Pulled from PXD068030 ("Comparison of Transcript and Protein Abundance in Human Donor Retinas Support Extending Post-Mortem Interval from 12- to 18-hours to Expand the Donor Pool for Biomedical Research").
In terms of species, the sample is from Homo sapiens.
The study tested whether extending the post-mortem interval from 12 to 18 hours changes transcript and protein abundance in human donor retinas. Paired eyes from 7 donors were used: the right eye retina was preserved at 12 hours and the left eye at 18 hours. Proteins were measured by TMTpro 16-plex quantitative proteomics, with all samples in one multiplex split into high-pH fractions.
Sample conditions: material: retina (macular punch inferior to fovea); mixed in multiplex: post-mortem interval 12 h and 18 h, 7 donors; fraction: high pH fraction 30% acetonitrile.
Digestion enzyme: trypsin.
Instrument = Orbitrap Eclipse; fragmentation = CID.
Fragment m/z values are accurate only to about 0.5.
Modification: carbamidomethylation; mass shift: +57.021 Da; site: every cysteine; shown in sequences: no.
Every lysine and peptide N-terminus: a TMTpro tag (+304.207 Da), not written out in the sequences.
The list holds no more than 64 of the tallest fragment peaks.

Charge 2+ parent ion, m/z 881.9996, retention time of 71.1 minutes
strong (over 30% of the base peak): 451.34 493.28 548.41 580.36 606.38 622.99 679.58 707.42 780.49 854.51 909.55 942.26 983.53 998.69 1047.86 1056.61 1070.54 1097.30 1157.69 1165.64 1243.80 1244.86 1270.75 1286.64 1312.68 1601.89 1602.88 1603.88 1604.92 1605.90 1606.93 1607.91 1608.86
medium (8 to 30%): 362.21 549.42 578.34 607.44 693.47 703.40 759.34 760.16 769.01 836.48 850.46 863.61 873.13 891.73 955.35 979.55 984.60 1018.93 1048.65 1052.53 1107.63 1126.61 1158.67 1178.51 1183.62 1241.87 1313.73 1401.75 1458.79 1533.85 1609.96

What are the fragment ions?
362.21: b(1), 451.34: y(1), 493.28: b(2), 578.34: a(3), 580.36: y(2), 606.38: b(3), 607.44: b(3) isotope, 693.47: y(3), 707.42: b(4), 780.49: y(4), 836.48: b(5)-H2O, 854.51: b(5), 873.13: parent-H2O(2+), 909.55: y(5), 983.53: b(6), 984.60: b(6) isotope, 1052.53: b(7)-H2O, 1056.61: y(6), 1070.54: b(7), 1157.69: y(7), 1158.67: y(7) isotope, 1165.64: b(8)-H2O, 1183.62: b(8), 1270.75: y(8), 1312.68: b(9), 1313.73: b(9) isotope, 1401.75: y(9)

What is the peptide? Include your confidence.
GMITFESIEK - 99%

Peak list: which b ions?
b1, b2, b3, b4, b5, b6, b7, b8 and b9.